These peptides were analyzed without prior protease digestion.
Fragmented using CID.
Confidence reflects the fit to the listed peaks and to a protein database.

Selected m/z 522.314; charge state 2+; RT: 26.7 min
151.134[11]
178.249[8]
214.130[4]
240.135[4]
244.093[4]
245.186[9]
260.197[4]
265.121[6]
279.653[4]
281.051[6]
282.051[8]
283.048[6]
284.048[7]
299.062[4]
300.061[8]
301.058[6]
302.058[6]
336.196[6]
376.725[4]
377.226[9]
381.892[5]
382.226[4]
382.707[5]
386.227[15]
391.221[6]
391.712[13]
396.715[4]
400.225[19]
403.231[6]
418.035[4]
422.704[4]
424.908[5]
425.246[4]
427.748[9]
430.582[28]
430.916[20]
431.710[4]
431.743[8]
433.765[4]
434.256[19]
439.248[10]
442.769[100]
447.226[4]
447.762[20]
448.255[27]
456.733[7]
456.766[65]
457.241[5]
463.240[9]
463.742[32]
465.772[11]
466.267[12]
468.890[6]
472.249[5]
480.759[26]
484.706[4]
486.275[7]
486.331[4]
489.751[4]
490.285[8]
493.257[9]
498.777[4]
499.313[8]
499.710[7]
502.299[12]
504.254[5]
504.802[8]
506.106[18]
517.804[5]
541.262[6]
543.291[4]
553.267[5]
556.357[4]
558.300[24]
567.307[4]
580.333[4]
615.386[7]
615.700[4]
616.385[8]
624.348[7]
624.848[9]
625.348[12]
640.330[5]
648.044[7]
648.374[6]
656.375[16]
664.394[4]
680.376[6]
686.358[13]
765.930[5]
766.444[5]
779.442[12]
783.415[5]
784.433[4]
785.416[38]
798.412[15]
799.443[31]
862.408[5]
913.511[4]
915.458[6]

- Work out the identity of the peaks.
  * 245.19 = y2 +LL
* 486.33 = y4 +QI
* 214.13 = b2 +GR
* 558.30 = b5 +TKD
* 279.65 = b5^2+
* 686.36 = b6 +Q
* 799.44 = b7 +I
* 400.23 = b7^2+
* 456.77 = b8^2+ +L
* 391.22 = b7-H2O^2+
* 391.71 = b7-NH3^2+
* 447.76 = b8-H2O^2+
* 448.26 = b8-NH3^2+

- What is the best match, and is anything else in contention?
  GRTKDQILL [95%]

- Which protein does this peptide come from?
  Dynamin-2 (DNM2, P50570), residues 469 to 477.

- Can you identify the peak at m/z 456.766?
  You are looking at b8^2+ at m/z 456.766, which corresponds to the first 8 residues (GRTKDQIL), charge 2+.